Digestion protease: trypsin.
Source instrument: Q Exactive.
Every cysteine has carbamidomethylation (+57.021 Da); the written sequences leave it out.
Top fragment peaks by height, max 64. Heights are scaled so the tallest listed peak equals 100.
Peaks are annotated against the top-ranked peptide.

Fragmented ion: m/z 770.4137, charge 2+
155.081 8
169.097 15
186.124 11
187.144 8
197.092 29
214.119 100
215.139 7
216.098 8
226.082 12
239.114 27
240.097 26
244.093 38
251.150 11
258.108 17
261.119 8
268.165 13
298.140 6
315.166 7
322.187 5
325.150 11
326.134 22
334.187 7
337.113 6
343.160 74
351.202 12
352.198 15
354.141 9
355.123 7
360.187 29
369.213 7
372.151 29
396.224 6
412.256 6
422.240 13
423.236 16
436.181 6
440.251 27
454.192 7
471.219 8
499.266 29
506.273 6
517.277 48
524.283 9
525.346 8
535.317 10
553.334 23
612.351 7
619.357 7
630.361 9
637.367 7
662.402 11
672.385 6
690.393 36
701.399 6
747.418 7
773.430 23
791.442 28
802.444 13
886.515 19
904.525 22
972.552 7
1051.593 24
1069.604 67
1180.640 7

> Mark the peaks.
int(PG) 155.081
a2 186.124
int(LT-CO) 187.144
b2-NH3 197.092
b2 214.119
int(LT) 215.139
int(NE-CO) 216.098
int(NE-H2O) 226.082
int(HT) 239.114
int(EQ-H2O) 240.097
int(NE) 244.093
int(IH) 251.150
int(EQ) 258.108
int(PGL) 268.165
a3 315.166
int(AIH) 322.187
b3-H2O 325.150
b3-NH3 326.134
int(IHT-H2O) 334.187
b3 343.160
int(IHT) 352.198
int(NEQ-H2O) 354.141
int(PGLT) 369.213
int(NEQ) 372.151
int(QPGL) 396.224
int(TAIH) 423.236
int(PGLTA) 440.251
b4-NH3 454.192
b4 471.219
y4-H2O 499.266
y4 517.277
int(PGLTAI) 553.334
y5-H2O 612.351
y5 630.361
y6 701.399
y7 802.444
y9 972.552
y10-H2O 1051.593
y10 1069.604
y11-NH3 1180.640

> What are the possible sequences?
VNEQPGLTAIHTLF [very strong, 99%]

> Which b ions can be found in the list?
b2, b3 and b4.